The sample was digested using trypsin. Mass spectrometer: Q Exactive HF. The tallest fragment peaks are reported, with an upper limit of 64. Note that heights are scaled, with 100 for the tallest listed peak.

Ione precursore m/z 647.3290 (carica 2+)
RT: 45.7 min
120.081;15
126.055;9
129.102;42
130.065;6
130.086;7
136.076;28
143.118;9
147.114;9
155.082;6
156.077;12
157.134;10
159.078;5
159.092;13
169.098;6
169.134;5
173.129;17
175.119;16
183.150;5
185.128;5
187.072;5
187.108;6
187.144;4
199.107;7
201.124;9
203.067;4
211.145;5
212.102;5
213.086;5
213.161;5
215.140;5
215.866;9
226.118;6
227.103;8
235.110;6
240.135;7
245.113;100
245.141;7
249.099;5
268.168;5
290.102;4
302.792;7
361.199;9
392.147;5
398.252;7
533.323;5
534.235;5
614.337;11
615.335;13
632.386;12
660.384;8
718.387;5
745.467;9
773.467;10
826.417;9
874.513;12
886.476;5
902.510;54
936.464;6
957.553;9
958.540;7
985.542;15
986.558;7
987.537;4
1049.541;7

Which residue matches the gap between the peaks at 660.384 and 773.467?
With a residue mass of 113.084, leucine or isoleucine (L/I) matches the gap of 113.083.

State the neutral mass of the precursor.
1292.643 Da; that is (m/z − 1.00728) times 2.

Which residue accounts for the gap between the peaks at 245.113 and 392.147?
The distance between the peaks is 147.034, which fits the residue mass of methionine (M) with oxidation, 147.035.

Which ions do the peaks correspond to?
245.11 y2 +PE | 392.15 y3 +M(+15.99) | 185.13 b2 +IA | 398.25 b4 +GR | 660.38 b6 +YV | 773.47 b7 +L | 902.51 b8 +E | 1049.54 b9 +M(+15.99) | 227.10 y2-H2O | 985.54 b9-CH4SO | 157.13 a2 | 632.39 a6 | 745.47 a7 | 874.51 a8 | 615.34 prec-CH4SO++ | 136.08 imm Y

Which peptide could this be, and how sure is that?
  IAGRYVLEM(+15.99)PE, 99%

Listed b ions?
b2, b4, b6, b7, b8 and b9.

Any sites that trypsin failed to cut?
Count: 1. Location: after R4.

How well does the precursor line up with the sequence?
Against the calculated m/z of 647.3290, the error is 0.0 ppm.

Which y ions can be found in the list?
y2 and y3.